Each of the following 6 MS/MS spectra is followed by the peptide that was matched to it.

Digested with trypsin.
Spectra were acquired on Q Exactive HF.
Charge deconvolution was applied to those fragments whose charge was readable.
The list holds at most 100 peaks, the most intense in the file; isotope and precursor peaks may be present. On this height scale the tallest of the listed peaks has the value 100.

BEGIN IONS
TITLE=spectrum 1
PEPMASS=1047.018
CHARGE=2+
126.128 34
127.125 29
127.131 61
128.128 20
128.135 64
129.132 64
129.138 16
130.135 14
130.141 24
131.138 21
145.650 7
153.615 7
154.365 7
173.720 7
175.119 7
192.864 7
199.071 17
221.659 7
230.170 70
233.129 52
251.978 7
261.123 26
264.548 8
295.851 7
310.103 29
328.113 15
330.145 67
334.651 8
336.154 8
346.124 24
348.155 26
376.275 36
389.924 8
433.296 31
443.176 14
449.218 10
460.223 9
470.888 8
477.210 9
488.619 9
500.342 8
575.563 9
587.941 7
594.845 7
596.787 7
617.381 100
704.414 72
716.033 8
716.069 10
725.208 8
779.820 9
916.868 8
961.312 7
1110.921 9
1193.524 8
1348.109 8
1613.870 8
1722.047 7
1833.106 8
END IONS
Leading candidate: [Acetyl]-SSEPYSFSLTTFSPSGK[TMT6plex]
P(correct): 0.90
Assigned peaks:
mz,ion
617.38,y4
704.41,y5
230.17,whole tag
330.15,internal PYS-H2O
129.13,tag reporter
128.14,tag reporter
127.13,tag reporter
376.28,y1
126.13,tag reporter
433.30,y2
127.13,tag reporter
348.16,internal PYS
130.14,tag reporter
346.12,b3
131.14,tag reporter
128.13,tag reporter
199.07,b2-H2O
129.14,tag reporter
328.11,b3-H2O
130.14,tag reporter
443.18,b4
336.15,internal TFS

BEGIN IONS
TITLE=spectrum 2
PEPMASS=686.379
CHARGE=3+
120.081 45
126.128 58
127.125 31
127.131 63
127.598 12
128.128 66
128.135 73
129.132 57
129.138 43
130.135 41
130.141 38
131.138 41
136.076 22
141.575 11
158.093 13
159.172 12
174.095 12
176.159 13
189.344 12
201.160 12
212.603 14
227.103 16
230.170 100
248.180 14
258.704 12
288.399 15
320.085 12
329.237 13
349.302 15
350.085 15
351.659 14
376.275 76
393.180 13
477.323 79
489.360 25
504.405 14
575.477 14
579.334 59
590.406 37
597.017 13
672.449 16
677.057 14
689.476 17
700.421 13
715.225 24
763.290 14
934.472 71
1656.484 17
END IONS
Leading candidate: [TMT6plex]-TFTPEEISSM[Oxidation]VLTK[TMT6plex]
P(correct): 0.90
Assigned peaks:
mz,ion
230.17,whole tag
477.32,y2
376.28,y1
128.14,tag reporter
934.47,b6
128.13,tag reporter
127.13,tag reporter
579.33,b3
126.13,tag reporter
129.13,tag reporter
120.08,immonium F
129.14,tag reporter
130.14,tag reporter
131.14,tag reporter
130.14,tag reporter
590.41,y3
127.13,tag reporter
689.48,y4
672.45,y4-NH3
227.10,internal PE

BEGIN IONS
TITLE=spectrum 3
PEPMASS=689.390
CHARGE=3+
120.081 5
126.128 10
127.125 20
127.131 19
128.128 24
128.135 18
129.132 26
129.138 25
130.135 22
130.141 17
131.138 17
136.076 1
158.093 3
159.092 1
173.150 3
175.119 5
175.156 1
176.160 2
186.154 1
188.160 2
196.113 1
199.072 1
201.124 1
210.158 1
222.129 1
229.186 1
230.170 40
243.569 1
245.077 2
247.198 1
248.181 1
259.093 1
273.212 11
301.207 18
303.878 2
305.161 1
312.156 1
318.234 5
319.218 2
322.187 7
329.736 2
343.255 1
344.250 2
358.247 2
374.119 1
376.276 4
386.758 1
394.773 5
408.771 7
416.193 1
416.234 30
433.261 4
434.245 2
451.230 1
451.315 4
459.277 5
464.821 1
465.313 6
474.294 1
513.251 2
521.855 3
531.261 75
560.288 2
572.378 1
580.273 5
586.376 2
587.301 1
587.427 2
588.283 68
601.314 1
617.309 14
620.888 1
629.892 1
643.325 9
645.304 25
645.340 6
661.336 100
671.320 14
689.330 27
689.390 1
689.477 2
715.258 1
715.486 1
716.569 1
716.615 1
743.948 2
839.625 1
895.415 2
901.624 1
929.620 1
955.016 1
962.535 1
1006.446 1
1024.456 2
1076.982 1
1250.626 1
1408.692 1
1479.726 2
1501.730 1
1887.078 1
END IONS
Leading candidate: [TMT6plex]-K[TMT6plex]AGTLIESIDEEFR
P(correct): 0.90
Assigned peaks:
mz,ion
230.17,whole tag
129.13,tag reporter
129.14,tag reporter
128.13,tag reporter
130.14,tag reporter
127.13,tag reporter
127.13,tag reporter
128.14,tag reporter
131.14,tag reporter
130.14,tag reporter
617.31,y10-NH3++
126.13,tag reporter
322.19,y2
408.77,b4++
465.31,b5++
580.27,y4
120.08,immonium F
175.12,y1
521.86,b6++
158.09,y1-NH3
1024.46,y8
586.38,b7++
895.42,y7
358.25,b3++
743.95,b10++
329.74,b2++
587.43,b1
1479.73,y13
620.89,b8-H2O++
305.16,y2-NH3
689.39,p+++
629.89,b8++
929.62,b5
1006.45,y8-H2O
451.23,y3
901.62,a5
1250.63,y10
715.49,b3
1408.69,y12

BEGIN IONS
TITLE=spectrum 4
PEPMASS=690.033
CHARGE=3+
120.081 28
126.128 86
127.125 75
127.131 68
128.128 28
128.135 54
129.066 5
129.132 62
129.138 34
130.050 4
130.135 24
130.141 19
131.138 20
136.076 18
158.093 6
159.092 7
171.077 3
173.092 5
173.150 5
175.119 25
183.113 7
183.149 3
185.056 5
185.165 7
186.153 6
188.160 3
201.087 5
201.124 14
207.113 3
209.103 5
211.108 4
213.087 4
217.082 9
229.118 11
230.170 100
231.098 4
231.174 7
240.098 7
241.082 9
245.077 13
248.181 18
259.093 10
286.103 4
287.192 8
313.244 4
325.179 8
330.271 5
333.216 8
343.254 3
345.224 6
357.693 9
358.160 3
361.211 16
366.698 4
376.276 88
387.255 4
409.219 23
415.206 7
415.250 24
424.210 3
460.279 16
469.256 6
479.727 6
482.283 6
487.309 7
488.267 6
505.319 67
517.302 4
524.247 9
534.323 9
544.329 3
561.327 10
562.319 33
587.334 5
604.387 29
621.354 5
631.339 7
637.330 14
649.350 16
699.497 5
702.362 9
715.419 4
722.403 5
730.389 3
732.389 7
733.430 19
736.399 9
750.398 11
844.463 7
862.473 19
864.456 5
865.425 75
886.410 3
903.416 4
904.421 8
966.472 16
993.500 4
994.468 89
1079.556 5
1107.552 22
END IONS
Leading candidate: [TMT6plex]-GQFSTDELVEEVEK[TMT6plex]
P(correct): 0.99
Assigned peaks:
mz,ion
230.17,whole tag
994.47,b7
376.28,y1
126.13,tag reporter
127.13,tag reporter
865.43,b6
127.13,tag reporter
505.32,y2
129.13,tag reporter
128.14,tag reporter
129.14,tag reporter
562.32,b3
604.39,y3
128.13,tag reporter
120.08,immonium F
130.14,tag reporter
415.25,b2
1107.55,b8
131.14,tag reporter
130.14,tag reporter
862.47,y5
733.43,y4
649.35,b4
966.47,a7
201.12,internal VE-CO
245.08,internal DE
229.12,internal VE
750.40,b5
259.09,internal EE
241.08,internal EE-H2O
217.08,internal TD
534.32,a3
287.19,b1
732.39,b5-H2O
844.46,y5-H2O
487.31,y2-H2O
631.34,b4-H2O
231.17,whole tag 13C
722.40,a5
1079.56,a8
621.35,a4
715.42,y4-H2O
211.11,internal VE-H2O
387.26,a2
231.10,internal EE-CO
358.16,internal DEL

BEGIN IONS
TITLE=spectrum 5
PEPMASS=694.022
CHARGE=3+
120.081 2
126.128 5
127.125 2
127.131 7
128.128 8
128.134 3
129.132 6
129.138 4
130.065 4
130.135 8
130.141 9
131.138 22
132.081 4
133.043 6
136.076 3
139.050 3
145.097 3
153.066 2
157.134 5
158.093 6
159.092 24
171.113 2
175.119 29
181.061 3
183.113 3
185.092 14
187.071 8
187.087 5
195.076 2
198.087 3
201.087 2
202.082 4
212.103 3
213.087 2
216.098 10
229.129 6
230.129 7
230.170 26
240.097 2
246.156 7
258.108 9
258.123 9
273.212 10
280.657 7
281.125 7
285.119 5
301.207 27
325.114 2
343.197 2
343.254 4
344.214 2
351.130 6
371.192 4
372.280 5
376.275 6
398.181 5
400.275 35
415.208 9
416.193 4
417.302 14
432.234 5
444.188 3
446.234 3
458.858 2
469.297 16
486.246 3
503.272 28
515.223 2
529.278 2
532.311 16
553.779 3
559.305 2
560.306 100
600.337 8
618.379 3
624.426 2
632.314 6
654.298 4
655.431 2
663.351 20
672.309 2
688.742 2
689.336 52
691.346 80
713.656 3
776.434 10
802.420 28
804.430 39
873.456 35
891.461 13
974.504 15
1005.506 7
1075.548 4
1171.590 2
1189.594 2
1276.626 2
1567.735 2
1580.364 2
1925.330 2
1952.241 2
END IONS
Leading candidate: [TMT6plex]-AVC[Carbamidomethyl]MLSNTTAIGEAWAR
P(correct): 0.99
Assigned peaks:
mz,ion
560.31,b3
691.35,b4
689.34,y6
804.43,b5
873.46,y8
400.28,b2
175.12,y1
503.27,y4
802.42,y7
301.21,b1
230.17,whole tag
159.09,immonium W
131.14,tag reporter
663.35,a4
532.31,a3
974.50,y9
891.46,b6
216.10,internal NT
273.21,a1
776.43,a5
258.11,internal GEA
130.14,tag reporter
258.12,internal AW
415.21,y3-NH3
187.07,internal GE
128.13,tag reporter
130.14,tag reporter
1005.51,b7
246.16,y2
230.13,internal AW-CO
127.13,tag reporter
133.04,immonium C(cam)
129.13,tag reporter
632.31,y5
158.09,y1-NH3
229.13,y2-NH3
126.13,tag reporter
432.23,y3
372.28,a2
202.08,internal SN
129.14,tag reporter
371.19,internal AIGE
1075.55,y10
128.13,tag reporter
486.25,y4-NH3
444.19,internal GEAW
198.09,internal NT-H2O
1189.59,y11
201.09,internal EA
672.31,y6-NH3
1276.63,y12
240.10,internal GEA-H2O
127.13,tag reporter
171.11,internal IG
529.28,y10-H2O++
343.20,internal TAIG
1171.59,y11-H2O

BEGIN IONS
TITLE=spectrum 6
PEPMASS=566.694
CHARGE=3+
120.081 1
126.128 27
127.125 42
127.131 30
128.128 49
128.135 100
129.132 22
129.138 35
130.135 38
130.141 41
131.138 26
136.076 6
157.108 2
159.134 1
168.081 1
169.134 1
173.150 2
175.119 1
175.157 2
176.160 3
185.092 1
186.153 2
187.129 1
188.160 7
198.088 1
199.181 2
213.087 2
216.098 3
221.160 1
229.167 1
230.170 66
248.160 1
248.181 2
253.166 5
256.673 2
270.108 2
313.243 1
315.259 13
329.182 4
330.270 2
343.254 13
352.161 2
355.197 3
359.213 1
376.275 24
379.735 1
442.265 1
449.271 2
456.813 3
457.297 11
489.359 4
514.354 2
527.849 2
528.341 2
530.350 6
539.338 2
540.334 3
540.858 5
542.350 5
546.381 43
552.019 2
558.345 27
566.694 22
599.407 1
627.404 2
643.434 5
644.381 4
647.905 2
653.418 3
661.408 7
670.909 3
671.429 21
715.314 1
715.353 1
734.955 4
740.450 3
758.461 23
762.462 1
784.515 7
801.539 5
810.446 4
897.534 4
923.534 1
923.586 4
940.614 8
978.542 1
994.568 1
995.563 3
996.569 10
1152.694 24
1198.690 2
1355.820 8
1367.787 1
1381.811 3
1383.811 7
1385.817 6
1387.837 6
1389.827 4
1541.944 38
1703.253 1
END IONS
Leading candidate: [TMT6plex]-INTLIRPDGLK[TMT6plex]
P(correct): 0.99
Assigned peaks:
mz,ion
128.14,tag reporter
230.17,whole tag
128.13,tag reporter
546.38,y3
127.13,tag reporter
130.14,tag reporter
130.14,tag reporter
129.14,tag reporter
127.13,tag reporter
126.13,tag reporter
558.35,b3
131.14,tag reporter
376.28,y1
1152.69,b8
758.46,y5
566.69,p+++
129.13,tag reporter
671.43,b4
343.25,b1
315.26,a1
457.30,b2
1355.82,y10
940.61,b6
784.52,b5
661.41,y4
530.35,a3
643.43,a4
923.59,b6-NH3
329.18,internal NTL
897.53,y6-NH3
644.38,y4-NH3
489.36,y2
740.45,y5-H2O
216.10,internal NT
653.42,b4-H2O
540.33,b3-H2O
270.11,internal PDG
449.27,y6-NH3++
213.09,internal PD
198.09,internal NT-H2O
379.74,y5++
442.27,internal NTLI
185.09,internal PD-CO